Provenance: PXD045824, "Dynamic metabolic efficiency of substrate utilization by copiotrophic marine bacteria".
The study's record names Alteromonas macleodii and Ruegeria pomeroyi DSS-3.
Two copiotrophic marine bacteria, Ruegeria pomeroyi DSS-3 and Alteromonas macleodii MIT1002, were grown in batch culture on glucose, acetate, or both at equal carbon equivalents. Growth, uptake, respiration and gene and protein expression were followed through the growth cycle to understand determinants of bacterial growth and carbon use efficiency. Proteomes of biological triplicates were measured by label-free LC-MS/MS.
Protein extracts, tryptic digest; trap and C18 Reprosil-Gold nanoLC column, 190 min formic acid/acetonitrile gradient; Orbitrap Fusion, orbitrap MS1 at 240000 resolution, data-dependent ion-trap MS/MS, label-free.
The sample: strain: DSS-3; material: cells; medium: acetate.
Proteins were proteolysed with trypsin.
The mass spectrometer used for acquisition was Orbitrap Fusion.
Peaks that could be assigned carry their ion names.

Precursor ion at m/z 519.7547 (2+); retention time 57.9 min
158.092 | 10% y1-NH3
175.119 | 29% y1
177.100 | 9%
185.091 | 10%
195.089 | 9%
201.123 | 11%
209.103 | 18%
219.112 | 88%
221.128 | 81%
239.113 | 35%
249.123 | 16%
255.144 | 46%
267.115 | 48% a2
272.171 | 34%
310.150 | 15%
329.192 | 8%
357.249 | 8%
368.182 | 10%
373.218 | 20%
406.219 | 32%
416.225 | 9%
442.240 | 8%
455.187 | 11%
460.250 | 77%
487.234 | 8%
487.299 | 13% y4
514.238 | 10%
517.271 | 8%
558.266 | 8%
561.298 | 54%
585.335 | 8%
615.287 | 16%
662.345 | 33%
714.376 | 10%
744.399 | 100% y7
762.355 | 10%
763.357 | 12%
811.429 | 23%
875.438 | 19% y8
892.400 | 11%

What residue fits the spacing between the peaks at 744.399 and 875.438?
A gap of 131.039 fits methionine (M), residue mass 131.040.

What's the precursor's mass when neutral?
1037.495 Da, from (m/z − 1.00728) × 2.

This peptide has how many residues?
Length: 9 residues.

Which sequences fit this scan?
#1 YMGAELQAR | 99%
Further peaks fit a co-eluting peptide: TFTHAGFETTSTPR, charge 3, m/z 518.25; its peaks: b2 249.123, y2 272.171, y3 373.218, y4 460.250, b5 558.266, y5 561.298, b6 615.287, y6 662.345, b7 762.355